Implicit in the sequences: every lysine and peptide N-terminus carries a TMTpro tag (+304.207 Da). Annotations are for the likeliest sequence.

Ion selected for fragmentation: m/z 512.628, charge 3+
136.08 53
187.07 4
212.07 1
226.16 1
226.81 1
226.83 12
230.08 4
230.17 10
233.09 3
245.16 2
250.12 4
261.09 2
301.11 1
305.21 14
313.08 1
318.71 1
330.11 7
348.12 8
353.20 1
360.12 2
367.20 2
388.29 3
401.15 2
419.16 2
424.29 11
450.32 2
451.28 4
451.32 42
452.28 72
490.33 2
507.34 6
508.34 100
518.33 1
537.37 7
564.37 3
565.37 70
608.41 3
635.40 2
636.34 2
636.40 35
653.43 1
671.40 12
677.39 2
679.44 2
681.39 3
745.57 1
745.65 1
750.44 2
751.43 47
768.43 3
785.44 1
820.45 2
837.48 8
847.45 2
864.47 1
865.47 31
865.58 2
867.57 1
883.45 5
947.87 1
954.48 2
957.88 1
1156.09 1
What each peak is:
m/z 136.08: imm. Y
m/z 187.07: int(AD)
m/z 226.16: y1(2+)
m/z 230.08: int(DN)
m/z 301.11: int(ADN)
m/z 305.21: intact tag
m/z 424.29: a1
m/z 451.32: y1
m/z 452.28: b1
m/z 490.33: y2-18
m/z 508.34: y2
m/z 537.37: a2
m/z 565.37: b2
m/z 608.41: a3
m/z 636.40: b3
m/z 671.40: y3
m/z 751.43: b4
m/z 768.43: y4-17
m/z 785.44: y4
m/z 837.48: a5
m/z 847.45: b5-18
m/z 865.47: b5
m/z 883.45: y5-17
m/z 954.48: y6-17
Possible identities:
  FLADNYGK (almost certain)
Modifications: only the fixed ones; Elemental formula: C59[13C]14H112N12[15N]4O19; Calculated mass: 1534.8641 Da; Matched intensity: 83%; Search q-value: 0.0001; Stretches of unproven order: none

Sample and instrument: The proteins had been digested by trypsin. MS/MS acquired on Orbitrap Fusion Lumos.